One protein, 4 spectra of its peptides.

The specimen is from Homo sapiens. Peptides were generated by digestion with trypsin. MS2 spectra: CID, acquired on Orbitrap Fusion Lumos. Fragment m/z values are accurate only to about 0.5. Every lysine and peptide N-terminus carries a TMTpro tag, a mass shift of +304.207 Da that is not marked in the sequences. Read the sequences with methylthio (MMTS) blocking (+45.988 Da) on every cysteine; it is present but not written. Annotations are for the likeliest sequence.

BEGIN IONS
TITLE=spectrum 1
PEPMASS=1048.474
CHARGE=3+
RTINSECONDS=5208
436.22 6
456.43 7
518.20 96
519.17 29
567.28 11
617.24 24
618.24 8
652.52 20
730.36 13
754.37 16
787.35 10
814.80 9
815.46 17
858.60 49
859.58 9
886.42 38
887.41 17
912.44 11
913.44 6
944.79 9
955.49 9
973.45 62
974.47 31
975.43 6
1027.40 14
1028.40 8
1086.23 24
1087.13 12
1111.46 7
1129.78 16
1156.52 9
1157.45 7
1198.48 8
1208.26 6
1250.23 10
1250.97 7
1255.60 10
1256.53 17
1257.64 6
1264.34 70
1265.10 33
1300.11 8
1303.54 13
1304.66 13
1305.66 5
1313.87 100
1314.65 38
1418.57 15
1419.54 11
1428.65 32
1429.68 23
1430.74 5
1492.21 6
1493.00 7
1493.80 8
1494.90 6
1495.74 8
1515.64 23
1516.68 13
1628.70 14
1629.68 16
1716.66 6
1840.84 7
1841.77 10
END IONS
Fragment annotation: 518.20 y4+, 617.24 y5+ +V, 754.37 y6+ +H, 912.44 y8+ +SA, 1027.40 y9+ +D, 1156.52 y10+ +E, 1303.54 y11+ +F, 652.52 y11++, 1418.57 y12+ +D, 1628.70 y14+ +PI, 814.80 y14++, 858.60 y15++ +S, 944.79 y17++ +GD, 1086.23 y19++ +PW, 1129.78 y20++ +S, 436.22 b1+ +M, 567.28 b2+ +M, 730.36 b3+ +Y, 787.35 b4+ +G, 886.42 b5+ +V, 973.45 b6+ +S, 1256.53 b8+ +PW, 1428.65 b10+ +GD, 1515.64 b11+ +S, 1840.84 b14+ +PID, 1264.34 b20++, 1313.87 b21++ +V, 1198.48 y22-H2O++, 955.49 b6-H2O+, 519.17 y4+ isotope, 618.24 y5+ isotope, 887.41 b5+ isotope, 913.44 y8+ isotope, 974.47 b6+ isotope, 1028.40 y9+ isotope, 1157.45 y10+ isotope, 1257.64 b8+ isotope, 1304.66 y11+ isotope, 1419.54 y12+ isotope, 1429.68 b10+ isotope, 1516.68 b11+ isotope, 1629.68 y14+ isotope
Peptide candidates:
1) MMYGVSPWGDSPIDFEDSAHVPCPR, probability 99%

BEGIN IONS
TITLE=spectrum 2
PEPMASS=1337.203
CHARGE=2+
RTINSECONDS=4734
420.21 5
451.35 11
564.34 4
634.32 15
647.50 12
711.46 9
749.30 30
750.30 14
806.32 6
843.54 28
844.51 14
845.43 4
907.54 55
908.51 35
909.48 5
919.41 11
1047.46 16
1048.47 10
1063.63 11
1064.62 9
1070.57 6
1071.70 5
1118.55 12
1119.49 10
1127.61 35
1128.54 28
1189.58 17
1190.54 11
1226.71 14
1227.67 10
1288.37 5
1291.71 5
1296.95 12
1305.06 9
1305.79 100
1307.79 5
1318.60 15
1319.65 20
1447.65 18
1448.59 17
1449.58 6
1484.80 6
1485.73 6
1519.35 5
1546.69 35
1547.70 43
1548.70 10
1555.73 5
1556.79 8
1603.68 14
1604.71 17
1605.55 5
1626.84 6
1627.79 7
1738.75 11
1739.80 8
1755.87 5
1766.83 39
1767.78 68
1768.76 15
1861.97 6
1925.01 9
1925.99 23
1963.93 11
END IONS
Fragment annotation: 451.35 y1+ +K, 564.34 y2+ +I, 711.46 y3+ +M[Oxidation], 907.54 y5+ +PV, 1070.57 y6+ +Y, 1127.61 y7+ +G, 1226.71 y8+ +V, 1484.80 y10+ +EE, 1555.73 y11+ +A, 1626.84 y12+ +A, 1925.01 y15+ +GLQ, 420.21 b1+ +D, 634.32 b3+ +VD, 749.30 b4+ +D, 806.32 b5+ +G, 919.41 b6+ +L, 1047.46 b7+ +Q, 1118.55 b8+ +A, 1189.58 b9+ +A, 1318.60 b10+ +E, 1447.65 b11+ +E, 1546.69 b12+ +V, 1603.68 b13+ +G, 1766.83 b14+ +Y, 750.30 b4+ isotope, 908.51 y5+ isotope, 1048.47 b7+ isotope, 1071.70 y6+ isotope, 1119.49 b8+ isotope, 1128.54 y7+ isotope, 1190.54 b9+ isotope, 1227.67 y8+ isotope, 1448.59 b11+ isotope, 1485.73 y10+ isotope, 1627.79 y12+ isotope
Peptide candidates:
1) DVDDGLQAAEEVGYPVM[Oxidation]IK, probability 99%

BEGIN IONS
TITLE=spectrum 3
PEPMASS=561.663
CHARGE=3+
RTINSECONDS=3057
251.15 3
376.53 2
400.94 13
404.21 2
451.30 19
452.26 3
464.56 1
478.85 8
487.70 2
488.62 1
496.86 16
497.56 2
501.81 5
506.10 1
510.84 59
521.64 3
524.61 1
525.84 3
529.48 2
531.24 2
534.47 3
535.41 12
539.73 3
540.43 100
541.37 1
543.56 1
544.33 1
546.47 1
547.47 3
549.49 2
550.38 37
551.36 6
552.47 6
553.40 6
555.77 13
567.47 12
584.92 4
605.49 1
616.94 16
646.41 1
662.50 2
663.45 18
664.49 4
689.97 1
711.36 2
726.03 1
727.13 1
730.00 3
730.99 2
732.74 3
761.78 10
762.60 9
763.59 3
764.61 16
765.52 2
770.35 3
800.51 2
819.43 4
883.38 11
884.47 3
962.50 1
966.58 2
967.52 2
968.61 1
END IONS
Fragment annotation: 451.30 y1+ +K, 550.38 y2+ +V, 663.45 y3+ +L, 400.94 y4++ +H, 770.35 b5+, 883.38 b6+ +L, 510.84 b7++ +H, 567.47 b8++ +L, 616.94 b9++ +V, 501.81 b7-H2O++, 555.77 prec-H2O+++, 452.26 y1+ isotope, 551.36 y2+ isotope, 664.49 y3+ isotope, 884.47 b6+ isotope
Peptide candidates:
1) SSM[Oxidation]SGLHLVK, probability 99%

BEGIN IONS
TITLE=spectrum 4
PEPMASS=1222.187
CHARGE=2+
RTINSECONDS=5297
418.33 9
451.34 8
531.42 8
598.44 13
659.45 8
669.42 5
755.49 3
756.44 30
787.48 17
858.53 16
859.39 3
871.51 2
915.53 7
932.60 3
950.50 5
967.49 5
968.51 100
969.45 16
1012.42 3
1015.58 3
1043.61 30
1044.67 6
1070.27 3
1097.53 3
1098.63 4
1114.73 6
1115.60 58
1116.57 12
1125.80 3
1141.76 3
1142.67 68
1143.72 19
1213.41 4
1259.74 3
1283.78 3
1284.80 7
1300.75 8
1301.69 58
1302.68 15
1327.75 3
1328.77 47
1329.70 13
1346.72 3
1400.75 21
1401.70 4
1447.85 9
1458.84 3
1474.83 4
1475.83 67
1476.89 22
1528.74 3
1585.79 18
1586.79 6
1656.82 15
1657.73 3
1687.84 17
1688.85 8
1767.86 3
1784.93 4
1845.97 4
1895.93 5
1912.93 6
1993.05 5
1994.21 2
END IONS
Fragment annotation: 451.34 y1+ +K, 598.44 y2+ +F, 669.42 y3+ +A, 756.44 y4+ +S, 871.51 y5+ +D, 968.51 y6+ +P, 1115.60 y7+ +F, 1301.69 y8+ +W, 1400.75 y9+ +V, 1528.74 y10+ +Q, 1585.79 y11+ +G, 1656.82 y12+ +A, 1784.93 y13+ +Q, 1912.93 y14+ +Q, 418.33 b1+ +I, 531.42 b2+ +I, 659.45 b3+ +Q, 787.48 b4+ +Q, 858.53 b5+ +A, 915.53 b6+ +G, 1043.61 b7+ +Q, 1142.67 b8+ +V, 1328.77 b9+ +W, 1475.83 b10+ +F, 1687.84 b12+ +PD, 1845.97 b14+ +SA, 1993.05 b15+ +F, 950.50 y6-H2O+, 1097.53 y7-H2O+, 1098.63 y7-NH3+, 1283.78 y8-H2O+, 1284.80 y8-NH3+, 1767.86 y13-NH3+, 1895.93 y14-NH3+, 1125.80 b8-NH3+, 1458.84 b10-NH3+, 1015.58 a7+, 1114.73 a8+, 1300.75 a9+, 1447.85 a10+, 1213.41 prec-H2O++, 859.39 b5+ isotope, 969.45 y6+ isotope, 1044.67 b7+ isotope, 1116.57 y7+ isotope, 1143.72 b8+ isotope, 1302.68 y8+ isotope, 1329.70 b9+ isotope, 1401.70 y9+ isotope, 1476.89 b10+ isotope, 1586.79 y11+ isotope, 1657.73 y12+ isotope, 1688.85 b12+ isotope, 1994.21 b15+ isotope
Peptide candidates:
1) IIQQAGQVWFPDSAFK, probability 99%

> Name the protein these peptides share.
Acetyl-CoA carboxylase 1 (ACACA, Q13085).